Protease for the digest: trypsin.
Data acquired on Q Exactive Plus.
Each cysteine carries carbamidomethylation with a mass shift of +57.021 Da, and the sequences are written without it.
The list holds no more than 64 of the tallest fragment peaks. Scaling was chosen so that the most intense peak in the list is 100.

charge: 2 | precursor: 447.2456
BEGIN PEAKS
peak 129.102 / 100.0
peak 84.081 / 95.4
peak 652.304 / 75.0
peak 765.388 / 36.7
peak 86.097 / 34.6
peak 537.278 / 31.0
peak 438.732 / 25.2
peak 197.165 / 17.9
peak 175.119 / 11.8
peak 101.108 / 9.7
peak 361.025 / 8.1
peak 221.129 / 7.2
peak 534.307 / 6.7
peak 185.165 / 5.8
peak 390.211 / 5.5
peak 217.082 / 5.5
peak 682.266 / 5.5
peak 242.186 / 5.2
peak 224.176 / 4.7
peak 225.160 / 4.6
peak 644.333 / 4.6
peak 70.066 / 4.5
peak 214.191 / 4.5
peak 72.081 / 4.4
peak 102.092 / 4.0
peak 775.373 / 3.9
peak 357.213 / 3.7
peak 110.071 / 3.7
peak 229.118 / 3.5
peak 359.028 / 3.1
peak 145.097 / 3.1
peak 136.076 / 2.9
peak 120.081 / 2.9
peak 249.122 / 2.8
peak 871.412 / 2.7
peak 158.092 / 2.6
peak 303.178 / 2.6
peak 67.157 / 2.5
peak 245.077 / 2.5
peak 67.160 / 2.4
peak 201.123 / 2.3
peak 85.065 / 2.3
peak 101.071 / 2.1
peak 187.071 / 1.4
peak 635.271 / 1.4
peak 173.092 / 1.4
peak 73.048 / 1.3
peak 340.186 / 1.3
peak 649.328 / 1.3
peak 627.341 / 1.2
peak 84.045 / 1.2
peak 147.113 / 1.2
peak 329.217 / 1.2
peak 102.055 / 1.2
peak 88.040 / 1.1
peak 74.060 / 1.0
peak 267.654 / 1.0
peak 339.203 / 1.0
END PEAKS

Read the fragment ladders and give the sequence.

Neutral mass 892.477 Da (precursor m/z 447.2456, 2+).

y series, C-terminal residue first, counted from water plus a proton (19.018):
y1 175.119: +156.101 = R
y2 303.178: +128.059 = Q
y3 390.211: +87.033 = S
y4 537.278: +147.067 = F
y5 652.304: +115.026 = D
y6 765.388: +113.084 = L/I
Subtracting the last y ion from MH+: 128.10 = K

Starting from a proton (1.007), the b series reads from the N-terminus:
b2 242.186: +241.179 = maybe K + L/I; order not shown
b3 357.213: +115.027 = D

The match is the peptide KIDFSQR. Its calculated mass is 892.477 Da. The steps do not tell L from I, so the letters chosen there are not shown by the ladders.

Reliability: 99%
Interpreted peaks: imm(K-NH3) at 84.081, y5 at 652.304, y6 at 765.388, imm(L/I) at 86.097, y4 at 537.278, parent-NH3++ at 438.732, y1 at 175.119, a1 at 101.108, y3 at 390.211, b2 at 242.186, b2-H2O at 224.176, b2-NH3 at 225.160, a2 at 214.191, b3 at 357.213, internal-ID at 229.118, imm(F) at 120.081, y1-NH3 at 158.092, y2 at 303.178, internal-ID-CO at 201.123, imm(Q) at 101.071, b3-NH3 at 340.186, imm(Q-NH3) at 84.045, a3 at 329.217, imm(D) at 88.040, b3-H2O at 339.203